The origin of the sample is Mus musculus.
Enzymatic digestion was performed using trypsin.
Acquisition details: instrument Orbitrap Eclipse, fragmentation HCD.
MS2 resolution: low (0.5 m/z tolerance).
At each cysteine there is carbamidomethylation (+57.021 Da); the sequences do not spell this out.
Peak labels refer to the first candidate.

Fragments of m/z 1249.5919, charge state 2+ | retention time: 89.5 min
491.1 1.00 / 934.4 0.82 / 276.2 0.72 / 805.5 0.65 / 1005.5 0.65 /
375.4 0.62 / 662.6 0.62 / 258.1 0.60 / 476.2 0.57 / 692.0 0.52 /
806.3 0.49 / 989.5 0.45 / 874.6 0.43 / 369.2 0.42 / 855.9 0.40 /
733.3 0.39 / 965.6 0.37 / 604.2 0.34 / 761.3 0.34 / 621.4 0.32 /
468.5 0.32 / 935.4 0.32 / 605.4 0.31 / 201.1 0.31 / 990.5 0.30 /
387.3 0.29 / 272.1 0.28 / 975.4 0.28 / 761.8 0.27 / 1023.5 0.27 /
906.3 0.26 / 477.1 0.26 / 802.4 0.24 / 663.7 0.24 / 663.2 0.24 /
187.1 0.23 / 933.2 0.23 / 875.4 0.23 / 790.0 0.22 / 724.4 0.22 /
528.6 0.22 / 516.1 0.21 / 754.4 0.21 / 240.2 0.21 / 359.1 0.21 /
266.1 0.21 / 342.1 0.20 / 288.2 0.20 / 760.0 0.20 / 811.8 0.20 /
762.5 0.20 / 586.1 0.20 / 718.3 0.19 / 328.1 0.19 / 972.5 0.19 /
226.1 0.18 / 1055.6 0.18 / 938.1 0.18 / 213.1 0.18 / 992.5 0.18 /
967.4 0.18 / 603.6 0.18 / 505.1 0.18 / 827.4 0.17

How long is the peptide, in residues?
Its length is 22 residues.

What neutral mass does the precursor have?
Taking the proton mass 1.00728 off the m/z and then multiplying by 2 gives 2497.169 Da.

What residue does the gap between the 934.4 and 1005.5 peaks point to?
The gap equals 71.1 and corresponds to alanine (A), which has a residue mass of 71.0.

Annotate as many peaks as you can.
276.2 = y2 +EK, 375.4 = y3 +V, 476.2 = y4 +T, 662.6 = y6 +GE, 761.3 = y7 +V, 874.6 = y8 +I, 989.5 = y9 +D, 272.1 = b2 +RD, 621.4 = b5 +FMA, 805.5 = b7 +AL, 934.4 = b8 +E, 1005.5 = b9 +A, 972.5 = y9-17, 875.4 = y8 isotope, 935.4 = b8 isotope, 990.5 = y9 isotope

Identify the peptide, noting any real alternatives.
  RDFMAALEAEPYDDIVGETVEK [99%]

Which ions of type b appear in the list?
b2, b5, b7, b8 and b9.

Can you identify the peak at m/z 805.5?
Peak m/z 805.5 -> b7: the first 7 residues (RDFMAAL), charge 1+.

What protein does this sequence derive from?
Microtubule-associated protein 4 (Map4, P27546), residues 23 to 44.

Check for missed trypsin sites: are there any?
1 skipped, after R1.